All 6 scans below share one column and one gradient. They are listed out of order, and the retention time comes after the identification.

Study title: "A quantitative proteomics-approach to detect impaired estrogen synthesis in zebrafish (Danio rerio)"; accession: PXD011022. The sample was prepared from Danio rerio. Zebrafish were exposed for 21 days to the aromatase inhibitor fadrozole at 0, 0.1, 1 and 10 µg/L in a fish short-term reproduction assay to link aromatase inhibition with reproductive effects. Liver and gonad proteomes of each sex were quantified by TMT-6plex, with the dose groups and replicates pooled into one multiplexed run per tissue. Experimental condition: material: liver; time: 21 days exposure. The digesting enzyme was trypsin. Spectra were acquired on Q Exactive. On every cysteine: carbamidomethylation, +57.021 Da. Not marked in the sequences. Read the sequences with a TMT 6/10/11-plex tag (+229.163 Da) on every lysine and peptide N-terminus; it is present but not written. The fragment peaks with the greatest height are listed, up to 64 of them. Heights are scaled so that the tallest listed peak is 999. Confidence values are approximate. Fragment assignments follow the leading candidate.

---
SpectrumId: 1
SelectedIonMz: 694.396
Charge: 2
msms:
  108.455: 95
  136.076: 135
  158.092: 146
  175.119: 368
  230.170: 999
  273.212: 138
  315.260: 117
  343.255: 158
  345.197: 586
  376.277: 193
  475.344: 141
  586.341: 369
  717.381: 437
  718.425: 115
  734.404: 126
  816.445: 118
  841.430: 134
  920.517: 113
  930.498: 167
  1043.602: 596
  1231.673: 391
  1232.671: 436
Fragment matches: 158.092 (y1-NH3), 175.119 (y1), 230.170 (whole tag), 345.197 (b1), 586.341 (b3), 717.381 (b4), 816.445 (b5), 930.498 (b6), 1043.602 (y9)
Peptide call: DLQMVNIGLR
ID confidence: 0.99
Eluted at 57.6 min

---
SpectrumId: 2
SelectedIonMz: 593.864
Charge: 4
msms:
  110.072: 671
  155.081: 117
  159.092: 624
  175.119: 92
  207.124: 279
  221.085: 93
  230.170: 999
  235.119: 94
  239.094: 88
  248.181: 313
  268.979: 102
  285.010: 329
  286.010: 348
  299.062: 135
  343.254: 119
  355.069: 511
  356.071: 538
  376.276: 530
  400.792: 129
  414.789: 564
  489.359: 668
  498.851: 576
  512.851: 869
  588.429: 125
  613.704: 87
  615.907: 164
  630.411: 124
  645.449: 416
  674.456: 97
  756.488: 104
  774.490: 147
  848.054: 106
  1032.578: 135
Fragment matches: 110.072 (imm(H)), 155.081 (PG internal), 159.092 (imm(W)), 207.124 (PH-CO internal), 230.170 (whole tag), 235.119 (PH internal), 343.254 (b1), 376.276 (y1), 414.789 (b3++), 489.359 (y2), 512.851 (b5++), 588.429 (y3), 645.449 (y4), 756.488 (y5-H2O), 774.490 (y5)
Peptide call: LQKPVPHPGWEGVLK
ID confidence: 0.99
Eluted at 43.8 min

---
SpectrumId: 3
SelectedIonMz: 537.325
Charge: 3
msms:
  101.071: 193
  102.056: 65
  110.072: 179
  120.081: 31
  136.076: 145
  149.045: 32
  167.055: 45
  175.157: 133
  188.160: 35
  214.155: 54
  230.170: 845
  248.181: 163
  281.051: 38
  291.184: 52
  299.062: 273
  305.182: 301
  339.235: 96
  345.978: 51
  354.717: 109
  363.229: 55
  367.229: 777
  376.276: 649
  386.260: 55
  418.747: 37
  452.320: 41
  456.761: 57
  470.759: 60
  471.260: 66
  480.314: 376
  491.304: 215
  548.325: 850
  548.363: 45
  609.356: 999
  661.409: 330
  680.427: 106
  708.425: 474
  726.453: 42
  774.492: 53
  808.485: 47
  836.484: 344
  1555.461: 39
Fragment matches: 101.071 (imm(Q)), 102.056 (imm(E)), 110.072 (imm(H)), 230.170 (whole tag), 305.182 (b3++), 339.235 (a1), 354.717 (b4++), 367.229 (b1), 376.276 (y1), 418.747 (b5++), 452.320 (a2), 480.314 (b2), 491.304 (y2), 548.325 (y3), 609.356 (b3), 661.409 (y4), 680.427 (a4), 708.425 (b4), 774.492 (y5), 808.485 (a5), 836.484 (b5)
Peptide call: HIEVQILGDK
ID confidence: 0.99
Eluted at 39.0 min

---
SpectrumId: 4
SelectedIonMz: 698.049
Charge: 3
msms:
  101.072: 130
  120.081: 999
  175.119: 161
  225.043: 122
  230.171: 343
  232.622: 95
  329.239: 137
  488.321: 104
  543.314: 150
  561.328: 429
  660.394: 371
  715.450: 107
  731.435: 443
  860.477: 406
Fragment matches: 101.072 (imm(Q)), 120.081 (imm(F)), 175.119 (y1), 230.171 (whole tag), 329.239 (b1), 488.321 (y4), 543.314 (y9++), 561.328 (b3), 660.394 (b4), 715.450 (y6), 731.435 (b5), 860.477 (b6)
Peptide call: VMTVAEFQQNVQSILR
ID confidence: 0.99
Eluted at 118.4 min

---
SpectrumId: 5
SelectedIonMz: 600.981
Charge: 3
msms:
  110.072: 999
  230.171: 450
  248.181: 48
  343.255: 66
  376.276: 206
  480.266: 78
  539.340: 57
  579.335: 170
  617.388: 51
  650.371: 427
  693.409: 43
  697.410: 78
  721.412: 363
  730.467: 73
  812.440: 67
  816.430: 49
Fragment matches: 110.072 (imm(H)), 230.171 (whole tag), 376.276 (y1), 480.266 (b2), 539.340 (y2), 579.335 (b3), 650.371 (b4), 697.410 (y4), 721.412 (b5), 812.440 (y5)
Peptide call: YSVAAHMDGTYK
ID confidence: 0.99
Eluted at 23.8 min

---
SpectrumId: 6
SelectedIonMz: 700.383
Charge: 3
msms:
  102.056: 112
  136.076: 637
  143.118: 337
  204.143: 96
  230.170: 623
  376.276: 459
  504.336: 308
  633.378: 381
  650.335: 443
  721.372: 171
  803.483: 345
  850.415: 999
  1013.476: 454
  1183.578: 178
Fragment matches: 102.056 (imm(E)), 136.076 (imm(Y)), 230.170 (whole tag), 376.276 (y1), 504.336 (y2), 633.378 (y3), 650.335 (b4), 721.372 (b5), 803.483 (y5), 850.415 (b6), 1013.476 (b7), 1183.578 (b9)
Peptide call: YGAEAEYLGIGLEQK
ID confidence: 0.99
Eluted at 72.7 min